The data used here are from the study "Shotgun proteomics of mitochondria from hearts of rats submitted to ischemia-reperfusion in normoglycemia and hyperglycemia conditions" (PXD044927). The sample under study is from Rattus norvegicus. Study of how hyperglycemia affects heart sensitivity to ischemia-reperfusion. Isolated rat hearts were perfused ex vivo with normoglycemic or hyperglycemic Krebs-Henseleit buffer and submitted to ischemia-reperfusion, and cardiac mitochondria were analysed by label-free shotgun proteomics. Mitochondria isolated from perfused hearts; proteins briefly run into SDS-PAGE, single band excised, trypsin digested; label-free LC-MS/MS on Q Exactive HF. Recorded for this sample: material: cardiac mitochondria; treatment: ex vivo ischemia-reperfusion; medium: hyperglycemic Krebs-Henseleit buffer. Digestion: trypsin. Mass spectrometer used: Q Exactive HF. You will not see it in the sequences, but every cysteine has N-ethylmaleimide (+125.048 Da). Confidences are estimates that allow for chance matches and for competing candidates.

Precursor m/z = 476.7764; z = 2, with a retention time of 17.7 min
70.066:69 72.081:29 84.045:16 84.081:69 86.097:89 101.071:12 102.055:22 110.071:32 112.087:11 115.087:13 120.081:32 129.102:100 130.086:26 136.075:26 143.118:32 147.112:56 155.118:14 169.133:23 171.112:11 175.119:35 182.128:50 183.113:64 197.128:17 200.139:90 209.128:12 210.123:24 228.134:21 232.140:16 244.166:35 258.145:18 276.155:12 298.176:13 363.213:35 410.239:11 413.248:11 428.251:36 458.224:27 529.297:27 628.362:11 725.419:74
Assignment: QVPVTPSPK
Estimated probability: 99%
Chemical formula: C43H73N11O13; Bond coverage: 6 of 8; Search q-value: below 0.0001; Residues whose order the peaks leave open: Q1-V2, P6-S7
Annotation:
70.066 69 immonium P
72.081 29 immonium V
84.045 16 immonium Q-NH3
84.081 69 immonium K-NH3
86.097 89 ?
101.071 12 a1
102.055 22 ?
110.071 32 ?
112.087 11 ?
115.087 13 ?
120.081 32 ?
129.102 100 y1-H2O
130.086 26 y1-NH3
136.075 26 ?
143.118 32 ?
147.112 56 y1
155.118 14 ?
169.133 23 VP-CO internal
171.112 11 ?
175.119 35 ?
182.128 50 ?
183.113 64 ?
197.128 17 VP internal
200.139 90 a2
209.128 12 ?
210.123 24 b2-H2O
228.134 21 b2
232.140 16 ?
244.166 35 y2
258.145 18 ?
276.155 12 ?
298.176 13 PVT internal
363.213 35 y7++
410.239 11 y4-H2O
413.248 11 ?
428.251 36 y4
458.224 27 ?
529.297 27 y5
628.362 11 y6
725.419 74 y7